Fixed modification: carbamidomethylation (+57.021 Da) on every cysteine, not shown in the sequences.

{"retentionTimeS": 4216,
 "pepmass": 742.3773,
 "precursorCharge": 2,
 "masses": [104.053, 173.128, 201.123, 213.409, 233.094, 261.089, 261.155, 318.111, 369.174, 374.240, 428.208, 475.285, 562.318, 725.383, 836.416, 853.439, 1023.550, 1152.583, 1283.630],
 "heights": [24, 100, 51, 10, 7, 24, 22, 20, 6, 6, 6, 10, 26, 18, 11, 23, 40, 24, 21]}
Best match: SIMEGIQYSTINK (99%)
PTMs: none
Elemental formula: C64H106N16O22S
Calculated monoisotopic mass: 1482.7388 Da
Backbone bonds with an ion: 9 of 12
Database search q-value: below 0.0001
Observed mass: 1482.740 Da
Residues the ladder does not order: S1-I2, G5-I6, N12-K13
Ions assigned: [(261.155, "y2"), (374.240, "y3"), (475.285, "y4"), (562.318, "y5"), (725.383, "y6"), (853.439, "y7"), (1023.550, "y9"), (1152.583, "y10"), (1283.630, "y11"), (201.123, "b2"), (836.416, "y7-NH3"), (173.128, "a2"), (233.094, "internal-ME-CO"), (261.089, "internal-ME"), (318.111, "internal-MEG"), (104.053, "Imm-M")]

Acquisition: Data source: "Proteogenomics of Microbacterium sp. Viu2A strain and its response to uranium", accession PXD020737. The sample was prepared from Microbacterium sp. Experimental condition: strain: Viu2A. The sample was digested using trypsin. Instrument = Q Exactive HF.